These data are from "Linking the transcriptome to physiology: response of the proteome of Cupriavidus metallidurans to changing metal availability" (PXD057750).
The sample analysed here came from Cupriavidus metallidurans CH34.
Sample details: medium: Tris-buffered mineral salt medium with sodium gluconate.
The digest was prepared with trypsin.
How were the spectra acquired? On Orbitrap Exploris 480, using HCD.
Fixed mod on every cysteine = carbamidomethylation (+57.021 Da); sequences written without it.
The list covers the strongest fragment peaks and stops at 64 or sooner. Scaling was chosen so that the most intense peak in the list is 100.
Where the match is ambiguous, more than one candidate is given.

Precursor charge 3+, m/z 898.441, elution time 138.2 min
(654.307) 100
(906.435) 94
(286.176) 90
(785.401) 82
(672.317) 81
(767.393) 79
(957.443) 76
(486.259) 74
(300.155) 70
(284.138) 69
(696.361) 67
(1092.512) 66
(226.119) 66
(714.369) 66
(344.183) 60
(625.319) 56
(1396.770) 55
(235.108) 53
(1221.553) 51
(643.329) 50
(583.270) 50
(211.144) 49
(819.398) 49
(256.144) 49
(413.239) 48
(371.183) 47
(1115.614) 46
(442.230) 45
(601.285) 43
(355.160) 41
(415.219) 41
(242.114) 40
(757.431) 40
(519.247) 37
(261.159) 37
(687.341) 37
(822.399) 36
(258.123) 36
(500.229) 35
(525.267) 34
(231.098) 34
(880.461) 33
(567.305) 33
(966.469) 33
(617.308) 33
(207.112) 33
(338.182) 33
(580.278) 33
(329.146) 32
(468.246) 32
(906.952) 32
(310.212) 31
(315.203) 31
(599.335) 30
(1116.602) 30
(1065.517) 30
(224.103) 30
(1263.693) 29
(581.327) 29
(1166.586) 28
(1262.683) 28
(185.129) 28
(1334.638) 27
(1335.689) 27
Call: LFVMFAAPPEQQLEWSGSGVEGASR
Confidence: 0.90
Also possible: none
Monoisotopic mass: 2692.2955 Da | Matched intensity: 16% | Bond coverage: 8 of 24 | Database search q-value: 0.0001 | Source protein: Leucine--tRNA ligase (leuS, Q1LJ30) | Organism: Cupriavidus metallidurans | Measured neutral mass: 2692.301 Da | Residues the ladder does not order: L1-F2, V3-A7, P8-Q12, G17-V20, E21-R25
Labelled peaks:
ion	m/z
b2	261.16
y5	519.25
y6-NH3	601.29
y9	819.40
y10	906.44
y18++	957.44
y11	1092.51
y12	1221.55
y13	1334.64